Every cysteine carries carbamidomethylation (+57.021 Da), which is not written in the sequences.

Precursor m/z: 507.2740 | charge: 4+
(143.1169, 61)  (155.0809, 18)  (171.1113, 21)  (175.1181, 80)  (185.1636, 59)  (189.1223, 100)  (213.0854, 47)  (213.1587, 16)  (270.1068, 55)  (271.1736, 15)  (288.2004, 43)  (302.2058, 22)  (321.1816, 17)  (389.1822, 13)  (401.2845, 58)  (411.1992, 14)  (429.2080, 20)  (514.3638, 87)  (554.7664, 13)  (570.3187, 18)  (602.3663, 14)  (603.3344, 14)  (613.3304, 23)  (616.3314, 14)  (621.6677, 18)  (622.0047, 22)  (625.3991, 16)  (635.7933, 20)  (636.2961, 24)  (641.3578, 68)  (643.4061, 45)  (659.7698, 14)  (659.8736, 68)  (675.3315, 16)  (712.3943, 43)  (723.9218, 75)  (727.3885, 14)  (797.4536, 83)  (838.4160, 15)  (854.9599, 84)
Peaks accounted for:
mz,ion
175.1181,y1
288.2004,y2
401.2845,y3
514.3638,y4
643.4061,y5
602.3663,y9²⁺
659.8736,y10²⁺
723.9218,y11²⁺
797.4536,y12²⁺
854.9599,y13²⁺
570.3187,y13³⁺
621.6677,y15³⁺
635.7933,b10²⁺
271.1736,y2-NH3
625.3991,y5-H2O
155.0809,int(GP)
213.0854,int(PD)
270.1068,int(GPD)
622.0047,y15³⁺ iso1
636.2961,b10²⁺ iso1
Candidate: YGPDFKDRYQIELLLR
Certainty: 0.99
Precursor error: -0.7 ppm
Share of listed intensity explained: 61%
Backbone bonds with an ion: 12 of 15
Protein: Periplakin (PPL, O60437)
Observed mass: 2025.067 Da
Order not shown by the fragments: G2-P3, R8-Q10

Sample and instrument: Species of origin: Homo sapiens. Sample conditions: material: urine; method: MStern blot, Q Exactive, 75 min gradient, DDA. Protease used: trypsin. The fragments were produced by HCD.